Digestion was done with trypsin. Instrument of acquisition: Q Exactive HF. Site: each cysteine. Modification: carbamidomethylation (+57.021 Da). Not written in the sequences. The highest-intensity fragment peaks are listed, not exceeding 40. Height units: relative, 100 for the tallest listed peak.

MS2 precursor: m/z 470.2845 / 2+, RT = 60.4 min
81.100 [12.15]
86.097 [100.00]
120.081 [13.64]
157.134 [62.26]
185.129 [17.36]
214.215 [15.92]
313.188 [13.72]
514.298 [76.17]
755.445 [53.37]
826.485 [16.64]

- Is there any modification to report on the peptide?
  The answer is no.

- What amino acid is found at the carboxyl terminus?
  That is arginine (R).

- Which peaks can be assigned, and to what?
  - 514.298: y4
- 755.445: y7 +GAI
- 826.485: y8 +A
- 185.129: b2 +LA
- 313.188: b4 +GA
- 157.134: a2
- 86.097: immonium L/I

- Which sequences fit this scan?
  LAGAIPELR (confident)

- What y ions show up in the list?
  y4, y7 and y8.

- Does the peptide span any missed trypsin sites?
  None were missed.

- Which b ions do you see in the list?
  b2 and b4.

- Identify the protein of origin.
  Amidohydrolase family protein (PWF71_15240, A0AAJ5VAF3, Microbacterium maritypicum), residues 152 to 160; it is shared, with other genes numbering 1.